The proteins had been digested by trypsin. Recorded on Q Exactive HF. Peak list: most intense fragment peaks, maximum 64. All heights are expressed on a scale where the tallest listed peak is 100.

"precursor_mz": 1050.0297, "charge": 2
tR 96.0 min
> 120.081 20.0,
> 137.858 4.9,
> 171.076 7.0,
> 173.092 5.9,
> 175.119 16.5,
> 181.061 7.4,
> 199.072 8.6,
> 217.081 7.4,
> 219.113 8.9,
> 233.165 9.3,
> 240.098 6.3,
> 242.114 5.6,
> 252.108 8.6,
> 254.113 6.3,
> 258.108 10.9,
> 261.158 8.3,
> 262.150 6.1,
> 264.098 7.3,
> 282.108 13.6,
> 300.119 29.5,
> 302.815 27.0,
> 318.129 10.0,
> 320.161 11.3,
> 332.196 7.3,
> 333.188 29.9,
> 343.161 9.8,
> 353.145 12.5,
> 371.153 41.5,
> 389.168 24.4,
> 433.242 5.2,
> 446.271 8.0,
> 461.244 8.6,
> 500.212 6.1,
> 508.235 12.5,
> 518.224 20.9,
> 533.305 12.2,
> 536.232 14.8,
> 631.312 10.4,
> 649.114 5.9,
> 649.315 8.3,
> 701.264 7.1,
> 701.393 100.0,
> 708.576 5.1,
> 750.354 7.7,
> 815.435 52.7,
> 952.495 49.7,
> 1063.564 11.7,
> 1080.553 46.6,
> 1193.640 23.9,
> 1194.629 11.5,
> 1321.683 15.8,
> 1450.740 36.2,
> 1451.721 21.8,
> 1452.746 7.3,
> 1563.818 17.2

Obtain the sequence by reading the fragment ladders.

Precursor m/z 1050.0297, charge 2+, neutral mass 2098.045 Da.

Starting from water plus a proton (19.018), the y series reads from the C-terminus:
y1 175.119: +156.101 = R
y2 262.150: +87.031 = S
y3 333.188: +71.038 = A
y4 446.271: +113.083 = L/I
y5 533.305: +87.034 = S
y7 701.393: +168.088 = possibly A + P (order not shown)
y8 815.435: +114.042 = N
y9 952.495: +137.060 = H
y10 1080.553: +128.058 = Q
y11 1193.640: +113.087 = L/I
y12 1321.683: +128.043 = Q
y13 1450.740: +129.057 = E
y14 1563.818: +113.078 = L/I
Remainder from the last y ion to MH+: 535.23 = an unassigned stretch

b series, read from the N-terminus, starting from a proton (1.007):
b2 217.081: +216.074 = possibly D + T, or E + S (order not shown)
b3 318.129: +101.048 = T
b4 389.168: +71.039 = A
b5 536.232: +147.064 = F
b6 649.315: +113.083 = L/I

Combined: <216.074>TAFLEQLQHN<168.088>SLASR. These steps give only the mass of each gap. Read L as L or I.

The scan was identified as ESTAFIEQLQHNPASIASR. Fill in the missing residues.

216.074 = ES (calculated 216.075)
168.088 = PA (calculated 168.090)
The peptide's calculated mass is 2098.044 Da.

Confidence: near certain, 99%
Peak assignments: [(701.393, "y7"), (815.435, "y8"), (952.495, "y9"), (1080.553, "y10"), (371.153, "b4-H2O"), (1450.740, "y13"), (333.188, "y3"), (300.119, "b3-H2O"), (389.168, "b4"), (1193.640, "y11"), (518.224, "b5-H2O"), (120.081, "immonium F"), (1563.818, "y14"), (175.119, "y1"), (1321.683, "y12"), (536.232, "b5"), (533.305, "y5"), (320.161, "internal TAF"), (258.108, "internal EQ"), (631.312, "b6-H2O"), (318.129, "b3"), (233.165, "internal FI-CO"), (219.113, "internal AF"), (252.108, "internal HN"), (199.072, "b2-H2O"), (649.315, "b6"), (261.158, "internal FI"), (446.271, "y4"), (217.081, "b2"), (332.196, "internal AFI"), (240.098, "internal EQ-H2O"), (262.150, "y2"), (173.092, "internal TA"), (433.242, "internal TAFI")]